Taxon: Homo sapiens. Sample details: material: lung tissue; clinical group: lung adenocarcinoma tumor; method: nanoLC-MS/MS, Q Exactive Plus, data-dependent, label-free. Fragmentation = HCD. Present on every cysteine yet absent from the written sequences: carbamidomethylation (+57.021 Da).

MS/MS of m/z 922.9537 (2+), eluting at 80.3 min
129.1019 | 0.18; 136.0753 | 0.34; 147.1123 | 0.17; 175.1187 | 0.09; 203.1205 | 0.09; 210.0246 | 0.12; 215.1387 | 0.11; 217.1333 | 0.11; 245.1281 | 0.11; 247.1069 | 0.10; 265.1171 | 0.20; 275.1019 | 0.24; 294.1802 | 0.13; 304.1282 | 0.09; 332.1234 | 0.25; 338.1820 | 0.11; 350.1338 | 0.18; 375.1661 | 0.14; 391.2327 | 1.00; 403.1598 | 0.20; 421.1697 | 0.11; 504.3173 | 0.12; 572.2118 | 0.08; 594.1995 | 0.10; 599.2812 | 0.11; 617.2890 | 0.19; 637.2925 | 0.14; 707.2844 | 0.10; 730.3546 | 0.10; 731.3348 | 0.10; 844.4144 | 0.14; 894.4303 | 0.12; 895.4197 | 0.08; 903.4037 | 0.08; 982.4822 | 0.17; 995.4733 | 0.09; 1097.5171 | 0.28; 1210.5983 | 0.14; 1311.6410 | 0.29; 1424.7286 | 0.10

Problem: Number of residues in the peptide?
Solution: The peptide has 16 residues.

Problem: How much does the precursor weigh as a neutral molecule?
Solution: Subtract 1.00728 from the m/z and multiply the result by 2: 1843.893 Da.

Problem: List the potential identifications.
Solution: EYGALTIDGEEYIPFK - 99%

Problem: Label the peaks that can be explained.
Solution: {"147.1123": "y1", "294.1802": "y2", "391.2327": "y3", "504.3173": "y4", "982.4822": "y8", "1097.5171": "y9", "1210.5983": "y10", "1311.6410": "y11", "1424.7286": "y12", "350.1338": "b3", "421.1697": "b4", "129.1019": "y1-H2O", "275.1019": "b2-H2O", "332.1234": "b3-H2O", "403.1598": "b4-H2O", "617.2890": "b6-H2O", "265.1171": "a2", "215.1387": "LT internal", "217.1333": "PF-CO internal", "245.1281": "PF internal", "136.0753": "imm(Y)"}

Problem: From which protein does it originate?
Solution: Glutathione peroxidase 3 (GPX3, P22352), residues 42 to 57.